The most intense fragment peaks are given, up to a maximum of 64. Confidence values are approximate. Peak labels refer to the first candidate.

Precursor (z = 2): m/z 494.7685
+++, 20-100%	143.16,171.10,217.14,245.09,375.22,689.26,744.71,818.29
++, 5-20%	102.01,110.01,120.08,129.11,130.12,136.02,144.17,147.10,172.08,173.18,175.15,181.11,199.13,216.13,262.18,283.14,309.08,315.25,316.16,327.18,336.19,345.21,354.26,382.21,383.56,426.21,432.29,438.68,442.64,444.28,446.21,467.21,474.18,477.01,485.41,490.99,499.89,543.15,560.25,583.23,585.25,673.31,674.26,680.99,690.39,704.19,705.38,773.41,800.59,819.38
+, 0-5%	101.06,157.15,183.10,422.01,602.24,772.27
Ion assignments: 147.10 = y1 +K, 262.18 = y2 +D, 375.22 = y3 +L, 474.18 = y4 +V, 602.24 = y5 +Q, 689.26 = y6 +S, 345.21 = y6++, 818.29 = y7 +E, 171.10 = b2 +GL, 129.11 = y1-H2O, 245.09 = y2-NH3, 585.25 = y5-NH3, 143.16 = a2, 690.39 = y6 M+1, 819.38 = y7 M+1
What it could be: {"GLESQVLDK": "99%"}
PTMs: none
Formula: C42H73N11O16
Error: -1.2 ppm
Backbone bonds with an ion: 7 of 8
Protein: Centrosomal protein of 97 kDa (CEP97, Q8IW35)
Species: Homo sapiens
Observed mass: 987.522 Da
Residues the ladder does not order: G1-L2

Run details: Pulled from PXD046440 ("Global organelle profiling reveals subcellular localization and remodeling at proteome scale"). Organisms in this study: Homo sapiens and Human coronavirus OC43. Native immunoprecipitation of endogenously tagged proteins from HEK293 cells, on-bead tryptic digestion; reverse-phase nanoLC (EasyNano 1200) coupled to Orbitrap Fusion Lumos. The protease here was trypsin. The instrument in this experiment was Orbitrap Fusion Lumos; ions were fragmented by HCD. Low-resolution MS/MS; allow 0.5 m/z on fragment masses.